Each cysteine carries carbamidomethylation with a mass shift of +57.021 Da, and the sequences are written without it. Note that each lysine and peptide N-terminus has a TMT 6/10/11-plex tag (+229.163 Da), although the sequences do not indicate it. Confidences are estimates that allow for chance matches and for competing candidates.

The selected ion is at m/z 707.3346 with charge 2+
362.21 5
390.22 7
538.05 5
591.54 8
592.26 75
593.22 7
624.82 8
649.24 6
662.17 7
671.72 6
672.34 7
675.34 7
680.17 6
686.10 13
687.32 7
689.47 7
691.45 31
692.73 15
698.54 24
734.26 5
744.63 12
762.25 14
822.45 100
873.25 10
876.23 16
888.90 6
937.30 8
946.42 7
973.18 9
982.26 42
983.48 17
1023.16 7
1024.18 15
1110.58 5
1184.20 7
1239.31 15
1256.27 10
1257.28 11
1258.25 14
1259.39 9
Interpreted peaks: y4 538.05 | y7 822.45 | y8 937.30 | y9 1024.18 | b1 390.22 | b3 592.26 | b4 649.24 | b5 762.25 | b6 876.23 | b7 1023.16 | b8 1110.58 | b9 1239.31 | a1 362.21 | a5 734.26 | prec-H2O^2 698.54 | b3 isotope 593.22
First choice: CSDGINFSER - confident
Modifications: only the fixed ones
Calculated monoisotopic mass: 1412.6557 Da
Share of listed intensity explained: 53%
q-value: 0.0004
Protein match: FRAS1-related extracellular matrix protein 2 (FREM2, Q5SZK8)
Protein positions: 1167-1176
Taxon: Homo sapiens
Order not fixed by the main ion series: none

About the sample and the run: The sample was taken from Homo sapiens. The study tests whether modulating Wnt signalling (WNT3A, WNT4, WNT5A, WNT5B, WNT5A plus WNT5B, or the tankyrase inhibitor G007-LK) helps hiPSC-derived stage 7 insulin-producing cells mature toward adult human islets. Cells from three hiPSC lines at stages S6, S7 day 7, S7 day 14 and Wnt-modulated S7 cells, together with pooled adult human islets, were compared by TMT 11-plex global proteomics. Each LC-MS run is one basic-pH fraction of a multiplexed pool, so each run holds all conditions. The sample: run type: fraction series; material: hiPSC-derived pancreatic endocrine cells and adult pancreatic islets (mixed in TMT pool); extract: basic pH reversed-phase peptide fraction. The enzyme used for digestion was trypsin. Instrument and fragmentation method: Orbitrap Fusion, CID. Expect fragment mass errors of up to 0.5 m/z.